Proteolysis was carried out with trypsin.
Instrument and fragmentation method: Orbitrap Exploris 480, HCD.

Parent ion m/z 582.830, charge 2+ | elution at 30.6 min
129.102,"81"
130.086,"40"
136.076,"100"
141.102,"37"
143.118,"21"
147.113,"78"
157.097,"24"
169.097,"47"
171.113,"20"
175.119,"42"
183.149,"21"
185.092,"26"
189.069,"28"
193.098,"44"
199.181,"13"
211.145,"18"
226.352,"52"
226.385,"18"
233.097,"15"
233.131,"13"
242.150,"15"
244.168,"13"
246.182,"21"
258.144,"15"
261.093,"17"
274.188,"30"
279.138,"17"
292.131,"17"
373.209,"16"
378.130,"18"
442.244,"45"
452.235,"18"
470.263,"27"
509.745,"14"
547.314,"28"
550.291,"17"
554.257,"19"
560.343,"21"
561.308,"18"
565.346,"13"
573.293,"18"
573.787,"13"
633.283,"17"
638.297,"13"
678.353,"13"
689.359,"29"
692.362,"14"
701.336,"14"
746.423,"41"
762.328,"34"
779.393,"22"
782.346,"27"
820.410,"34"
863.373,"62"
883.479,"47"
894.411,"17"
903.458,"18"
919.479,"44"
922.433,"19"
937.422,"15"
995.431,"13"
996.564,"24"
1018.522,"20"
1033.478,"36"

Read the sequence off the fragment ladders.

The precursor at m/z 582.830 with charge 2+ has a neutral mass of 1163.645 Da.

From a start of water plus a proton (19.018), the y ions read from the C-terminal end:
y1 147.113: +128.095 = K
y2 246.182: +99.069 = V
y? 560.343: +314.161 = tentatively K + W, order unknown
y? 746.423: +186.080 = W
y? 883.479: +137.056 = H
y? 996.564: +113.085 = L/I
How far from the last y ion to MH+? 168.09 = tentatively A + P, order unknown

The b series goes from the N-terminus, and its starting value is a proton (1.007):
b2 169.097: +168.090 = tentatively A + P, order unknown
b? 820.410: +651.313 = a stretch that the mass alone does not identify
b? 919.479: +99.069 = V
MH+ less water exceeds the last b ion by 227.16, corresponding to tentatively K + V, order unknown

b 820.410 plus y 560.343 differs from the neutral mass plus two protons by 215.09 = tentatively N + T, or Q + S, order unknown

What the steps support is <gap 168.090>LHW<gap 215.09>VVK; they leave the rest open. Mass does not tell L from I, so L stands for either.

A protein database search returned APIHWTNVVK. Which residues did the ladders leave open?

168.090 Da is AP, whose residues add up to 168.090.
215.09 Da is TN, whose residues add up to 215.091.
The peptide's calculated mass is 1163.645 Da.

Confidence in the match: 0.99
Matched peaks: {"129.10": "y1-18", "130.09": "y1-17", "141.10": "a2", "147.11": "y1", "169.10": "b2", "246.18": "y2", "442.24": "y7^2+", "547.31": "y9^2+", "560.34": "y5", "746.42": "y6", "820.41": "b7", "883.48": "y7", "919.48": "b8", "996.56": "y8"}
Likely also present: MGLTEDEDVR/2 at m/z 582.76, with y1 175.12, b2 189.07, y2 274.19, y5 633.28, y6 762.33, y7 863.37, y9 1033.48